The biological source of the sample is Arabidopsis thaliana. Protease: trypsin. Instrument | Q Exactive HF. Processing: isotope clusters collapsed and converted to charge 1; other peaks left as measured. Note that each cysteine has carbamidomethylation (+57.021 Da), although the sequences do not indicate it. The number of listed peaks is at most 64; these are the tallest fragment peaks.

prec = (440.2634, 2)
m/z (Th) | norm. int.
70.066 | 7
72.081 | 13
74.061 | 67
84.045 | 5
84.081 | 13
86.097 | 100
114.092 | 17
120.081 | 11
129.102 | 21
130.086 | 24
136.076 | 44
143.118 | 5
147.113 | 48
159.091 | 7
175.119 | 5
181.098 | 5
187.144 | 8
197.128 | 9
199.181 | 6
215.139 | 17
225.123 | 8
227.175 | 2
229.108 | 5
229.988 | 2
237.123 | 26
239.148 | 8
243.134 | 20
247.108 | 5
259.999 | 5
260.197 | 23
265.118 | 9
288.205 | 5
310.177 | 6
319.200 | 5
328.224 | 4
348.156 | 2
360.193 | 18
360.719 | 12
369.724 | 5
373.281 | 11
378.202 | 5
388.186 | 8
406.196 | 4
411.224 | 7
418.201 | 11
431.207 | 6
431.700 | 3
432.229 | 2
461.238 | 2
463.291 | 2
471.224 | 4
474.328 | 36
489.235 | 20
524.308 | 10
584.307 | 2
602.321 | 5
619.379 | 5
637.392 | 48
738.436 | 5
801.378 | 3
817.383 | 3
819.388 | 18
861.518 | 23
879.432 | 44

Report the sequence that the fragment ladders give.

The precursor is at m/z 440.2634, its charge is 2+, and its neutral mass is 878.512 Da.

From the C-terminus, the y series, with water plus one proton (19.018) as its origin:
y1 147.113: +128.095 = K
y2 260.197: +113.084 = L/I
y3 373.281: +113.084 = L/I
y4 474.328: +101.047 = T
y5 637.392: +163.064 = Y
y6 738.436: +101.044 = T
From the last y ion to the intact peptide (MH+): 141.08 = L/I with the terminal +27.99

Series: b; read from: N-terminus; start: a proton (1.007):
b2 243.134: +242.127 = possibly E + L/I, or K + N (order not shown)
b3 406.196: +163.062 = Y

The matched sequence, (+27.99)-ITYTLIK, has a theoretical mass of 878.511 Da. The ladders do not distinguish L from I.

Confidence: strong
Marked peaks:
| m/z | ion |
|---|---|
| 74.061 | imm(T) |
| 84.081 | imm(K-NH3) |
| 86.097 | imm(L/I) |
| 114.092 | a1 |
| 129.102 | y1-H2O |
| 130.086 | y1-NH3 |
| 136.076 | imm(Y) |
| 147.113 | y1 |
| 199.181 | internal LI-CO |
| 215.139 | a2 |
| 225.123 | b2-H2O |
| 227.175 | internal LI |
| 237.123 | internal TY-CO |
| 243.134 | b2 |
| 247.108 | internal TY-H2O |
| 260.197 | y2 |
| 265.118 | internal TY |
| 319.200 | y5^2 |
| 328.224 | internal TLI |
| 360.719 | y6-H2O^2 |
| 369.724 | y6^2 |
| 373.281 | y3 |
| 378.202 | a3 |
| 388.186 | b3-H2O |
| 406.196 | b3 |
| 474.328 | y4 |
| 489.235 | b4-H2O |
| 602.321 | b5-H2O |
| 619.379 | y5-H2O |
| 637.392 | y5 |
| 738.436 | y6 |